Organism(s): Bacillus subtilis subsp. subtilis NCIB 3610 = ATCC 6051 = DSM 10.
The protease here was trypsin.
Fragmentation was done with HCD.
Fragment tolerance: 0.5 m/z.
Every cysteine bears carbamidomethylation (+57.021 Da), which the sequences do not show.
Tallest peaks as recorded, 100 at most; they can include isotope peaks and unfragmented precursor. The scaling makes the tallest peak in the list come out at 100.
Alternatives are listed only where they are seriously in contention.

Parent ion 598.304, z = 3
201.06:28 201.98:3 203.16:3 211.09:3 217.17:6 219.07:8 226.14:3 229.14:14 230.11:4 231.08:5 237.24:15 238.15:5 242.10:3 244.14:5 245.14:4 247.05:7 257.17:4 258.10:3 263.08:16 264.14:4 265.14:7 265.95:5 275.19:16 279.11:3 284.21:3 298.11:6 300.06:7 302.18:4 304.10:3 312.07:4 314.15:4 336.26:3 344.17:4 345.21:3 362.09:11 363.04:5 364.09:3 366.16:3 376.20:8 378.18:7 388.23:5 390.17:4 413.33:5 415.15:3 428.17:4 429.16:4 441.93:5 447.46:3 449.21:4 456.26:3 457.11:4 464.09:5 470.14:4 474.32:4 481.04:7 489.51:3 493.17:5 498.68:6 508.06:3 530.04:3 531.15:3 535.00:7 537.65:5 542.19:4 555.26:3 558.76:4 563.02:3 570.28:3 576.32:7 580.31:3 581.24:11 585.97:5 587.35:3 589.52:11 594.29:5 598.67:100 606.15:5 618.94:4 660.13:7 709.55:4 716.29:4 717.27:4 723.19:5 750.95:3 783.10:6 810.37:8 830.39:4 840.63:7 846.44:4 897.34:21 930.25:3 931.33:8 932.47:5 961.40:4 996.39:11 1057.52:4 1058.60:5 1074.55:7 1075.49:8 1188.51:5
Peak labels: 201.06 (a2), 211.09 (b2-H2O), 229.14 (b2), 275.19 (y2), 376.20 (b3), 388.23 (y3), 474.32 (b8^2), 481.04 (y8^2), 594.29 (y10^2), 606.15 (b5), 660.13 (y11^2), 709.55 (y12^2), 783.10 (y13^2), 840.63 (y14^2), 846.44 (y7), 1074.55 (y9)
Likeliest peptide: IDM(+15.99)VMINNNNTELKK, probability 85%; else IDMVM(+15.99)INNNNTELKK, probability 15%
The site of the modification is ambiguous.
Molecular formula: C74H129N21O26S2
Monoisotopic mass: 1791.8859 Da
Cleavages seen: 10 of 14
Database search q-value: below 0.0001
Taxon: Bacillus subtilis
Observed mass: 1791.890 Da
Order not shown by the fragments: N9-E12